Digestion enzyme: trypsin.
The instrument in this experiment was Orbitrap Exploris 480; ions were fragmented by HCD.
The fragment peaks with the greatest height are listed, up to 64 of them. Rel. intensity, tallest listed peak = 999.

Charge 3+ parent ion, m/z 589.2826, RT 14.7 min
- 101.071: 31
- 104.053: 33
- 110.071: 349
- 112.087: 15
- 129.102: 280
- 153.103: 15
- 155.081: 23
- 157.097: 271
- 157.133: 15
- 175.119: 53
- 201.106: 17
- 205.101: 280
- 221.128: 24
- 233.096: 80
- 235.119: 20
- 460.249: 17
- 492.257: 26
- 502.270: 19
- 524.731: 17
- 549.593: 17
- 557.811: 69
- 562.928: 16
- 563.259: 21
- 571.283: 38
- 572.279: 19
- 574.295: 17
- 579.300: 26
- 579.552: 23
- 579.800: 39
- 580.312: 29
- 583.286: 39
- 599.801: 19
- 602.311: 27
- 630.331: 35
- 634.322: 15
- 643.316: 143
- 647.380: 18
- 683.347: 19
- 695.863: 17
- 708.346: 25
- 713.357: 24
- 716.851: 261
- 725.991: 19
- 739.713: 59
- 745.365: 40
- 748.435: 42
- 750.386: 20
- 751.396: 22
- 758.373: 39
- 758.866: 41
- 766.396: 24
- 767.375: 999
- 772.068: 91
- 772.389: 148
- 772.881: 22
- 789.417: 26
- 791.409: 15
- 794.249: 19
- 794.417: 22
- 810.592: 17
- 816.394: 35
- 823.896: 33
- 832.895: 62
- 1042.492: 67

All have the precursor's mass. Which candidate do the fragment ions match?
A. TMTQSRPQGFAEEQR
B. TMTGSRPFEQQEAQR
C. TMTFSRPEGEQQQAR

Final answer: C, TMTFSRPEGEQQQAR. Tally of matched b and y ions: 5 for A, 5 for B and 11 for C.

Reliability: firm
Assignments:
| m/z | ion |
|---|---|
| 767.375 | y(13)^2 |
| 205.101 | a(2) |
| 716.851 | y(12)^2 |
| 643.316 | y(11)^2 |
| 233.096 | b(2) |
| 1042.492 | y(9) |
| 832.895 | y(14)^2 |
| 175.119 | y(1) |
| 758.866 | y(13)-NH3^2 |
| 758.373 | y(13)-H2O^2 |
| 630.331 | y(5) |
| 816.394 | y(7) |
| 104.053 | imm(M) |
| 823.896 | y(14)-H2O^2 |
| 101.071 | imm(Q) |
| 492.257 | internal TFSR |
| 502.270 | y(4) |
| 599.801 | y(10)^2 |
| 112.087 | imm(R-NH3) |